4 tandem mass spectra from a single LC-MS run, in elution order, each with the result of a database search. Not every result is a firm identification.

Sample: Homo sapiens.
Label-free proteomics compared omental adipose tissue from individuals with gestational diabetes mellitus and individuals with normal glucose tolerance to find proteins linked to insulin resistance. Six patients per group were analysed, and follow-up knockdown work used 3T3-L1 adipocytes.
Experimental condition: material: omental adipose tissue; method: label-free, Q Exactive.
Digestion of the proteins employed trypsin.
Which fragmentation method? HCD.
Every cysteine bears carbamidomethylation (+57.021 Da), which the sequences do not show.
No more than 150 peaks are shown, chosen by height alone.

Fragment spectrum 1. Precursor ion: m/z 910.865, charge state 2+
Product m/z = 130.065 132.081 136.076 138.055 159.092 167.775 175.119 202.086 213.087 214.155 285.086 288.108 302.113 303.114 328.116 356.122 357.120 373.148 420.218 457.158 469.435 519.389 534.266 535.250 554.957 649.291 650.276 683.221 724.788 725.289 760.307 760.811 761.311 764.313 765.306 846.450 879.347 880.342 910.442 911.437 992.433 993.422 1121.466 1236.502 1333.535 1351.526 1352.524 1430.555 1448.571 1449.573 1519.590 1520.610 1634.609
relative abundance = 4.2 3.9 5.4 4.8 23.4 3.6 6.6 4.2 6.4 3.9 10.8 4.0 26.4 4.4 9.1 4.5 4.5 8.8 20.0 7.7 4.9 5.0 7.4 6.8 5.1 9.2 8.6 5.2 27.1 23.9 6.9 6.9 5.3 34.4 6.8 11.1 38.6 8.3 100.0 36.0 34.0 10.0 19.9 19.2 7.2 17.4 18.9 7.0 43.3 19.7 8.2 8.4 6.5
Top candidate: WDAPDDELDNDN(+0.98)SSAR
Match probability: 0.70
Alternatives: WDAPDDELDN(+0.98)DNSSAR, 0.30
Neutral mass: 1819.715 Da
Peak labels for the first candidate:
159.09 → immonium W
175.12 → y1
213.09 → internal PD
302.11 → b2
303.11 → b2 iso1
373.15 → b3
420.22 → y4
457.16 → internal PDDE
535.25 → y5
650.28 → y6
724.79 → y13++
725.29 → y13++ iso1
760.31 → y14++
760.81 → y14++ iso1
761.31 → y14++ iso2
764.31 → y7
879.35 → y8
880.34 → y8 iso1
992.43 → y9
1121.47 → y10
1236.50 → y11
1351.53 → y12
1352.52 → y12 iso1
1430.56 → y13-H2O
1448.57 → y13
1449.57 → y13 iso1
1519.59 → y14
1634.61 → y15

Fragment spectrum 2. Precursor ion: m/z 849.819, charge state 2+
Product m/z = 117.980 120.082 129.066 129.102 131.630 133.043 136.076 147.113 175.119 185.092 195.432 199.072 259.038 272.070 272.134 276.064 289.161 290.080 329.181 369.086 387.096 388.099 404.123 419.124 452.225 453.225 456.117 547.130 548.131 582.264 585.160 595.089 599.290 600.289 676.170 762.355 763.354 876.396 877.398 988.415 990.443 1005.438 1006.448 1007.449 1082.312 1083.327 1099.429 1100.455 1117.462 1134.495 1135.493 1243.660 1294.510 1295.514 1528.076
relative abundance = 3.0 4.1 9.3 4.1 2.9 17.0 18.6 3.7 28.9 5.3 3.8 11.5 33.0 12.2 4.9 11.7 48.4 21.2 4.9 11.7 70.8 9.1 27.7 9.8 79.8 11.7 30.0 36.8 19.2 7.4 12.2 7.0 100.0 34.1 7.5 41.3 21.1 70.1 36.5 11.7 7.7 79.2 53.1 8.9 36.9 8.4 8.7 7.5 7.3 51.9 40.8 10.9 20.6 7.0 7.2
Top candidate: CDQCEENYFYNR with an M+1 precursor
Match probability: 0.90
Alternatives: none
Mods: only the fixed ones; Molecular formula: C70H96N20O26S2; Neutral mass: 1697.623 Da (M+1 peak)
Peak labels:
120.08 → immonium F
133.04 → a1
136.08 → immonium Y
175.12 → y1
272.07 → internal CE-H2O
272.13 → y2-NH3
276.06 → b2
289.16 → y2
290.08 → internal CE
387.10 → b3-NH3
388.10 → b3-NH3 iso1
404.12 → b3
419.12 → internal CEE
452.23 → y3
453.23 → y3 iso1
547.13 → b4-NH3
548.13 → b4-NH3 iso1
582.26 → y4-NH3
599.29 → y4
600.29 → y4 iso1
676.17 → b5-NH3
762.36 → y5
763.35 → y5 iso1
876.40 → y6
877.40 → y6 iso1
988.42 → y7-NH3
1005.44 → y7
1006.45 → y7 iso1
1007.45 → y7 iso2
1082.31 → b8-NH3
1117.46 → y8-NH3
1134.50 → y8
1135.49 → y8 iso1
1294.51 → y9
1295.51 → y9 iso1

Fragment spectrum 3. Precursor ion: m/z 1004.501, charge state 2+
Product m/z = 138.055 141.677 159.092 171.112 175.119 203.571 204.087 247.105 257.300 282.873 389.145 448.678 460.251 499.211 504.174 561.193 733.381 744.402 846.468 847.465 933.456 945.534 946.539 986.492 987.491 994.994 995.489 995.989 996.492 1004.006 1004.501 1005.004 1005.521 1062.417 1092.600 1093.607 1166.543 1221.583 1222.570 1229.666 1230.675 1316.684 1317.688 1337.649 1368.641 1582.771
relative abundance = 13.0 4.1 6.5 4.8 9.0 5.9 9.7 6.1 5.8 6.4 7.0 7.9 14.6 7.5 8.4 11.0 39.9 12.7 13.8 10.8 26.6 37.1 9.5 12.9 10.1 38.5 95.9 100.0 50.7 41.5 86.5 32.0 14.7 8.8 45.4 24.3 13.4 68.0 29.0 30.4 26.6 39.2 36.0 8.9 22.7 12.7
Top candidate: QYNDGLSHFVISSVSPTR with an M+1 precursor
Match probability: 0.90
Alternatives: none
Mods: none; Molecular formula: C88H135N25O29; Neutral mass: 2006.987 Da (M+1 peak)
Peak labels:
171.11 → internal GL
175.12 → y1
389.15 → b3-NH3
460.25 → y4
504.17 → b4-NH3
561.19 → b5-NH3
733.38 → y7
846.47 → y8
847.47 → y8 iso1
945.53 → y9
946.54 → y9 iso1
994.99 → parent-H2O++
995.49 → parent-NH3++
995.99 → parent-NH3++ iso1
996.49 → parent-NH3++ iso2
1092.60 → y10
1093.61 → y10 iso1
1229.67 → y11
1230.68 → y11 iso1
1316.68 → y12
1317.69 → y12 iso1

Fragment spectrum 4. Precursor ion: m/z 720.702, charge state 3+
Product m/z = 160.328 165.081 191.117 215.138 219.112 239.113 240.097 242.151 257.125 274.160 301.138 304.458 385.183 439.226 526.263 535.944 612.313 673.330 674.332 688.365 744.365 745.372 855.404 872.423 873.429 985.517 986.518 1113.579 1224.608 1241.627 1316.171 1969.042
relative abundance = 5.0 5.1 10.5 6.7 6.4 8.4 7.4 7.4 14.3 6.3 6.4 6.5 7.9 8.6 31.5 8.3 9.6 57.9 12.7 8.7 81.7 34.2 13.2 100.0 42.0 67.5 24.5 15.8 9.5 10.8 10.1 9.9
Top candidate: FANSLTGVQQQLQAFSTYR with an M+1 precursor
Match probability: 0.90
Alternatives: none
Mods: none; Molecular formula: C96H147N27O30; Neutral mass: 2159.084 Da (M+1 peak)
Peak labels:
191.12 → a2
215.14 → internal LT
219.11 → b2
242.15 → internal QL
257.13 → internal QQ
385.18 → internal QQQ
439.23 → y3
526.26 → y4
612.31 → y10-H2O++
673.33 → y5
674.33 → y5 iso1
744.37 → y6
745.37 → y6 iso1
855.40 → y7-NH3
872.42 → y7
873.43 → y7 iso1
985.52 → y8
986.52 → y8 iso1
1113.58 → y9
1224.61 → y10-NH3
1241.63 → y10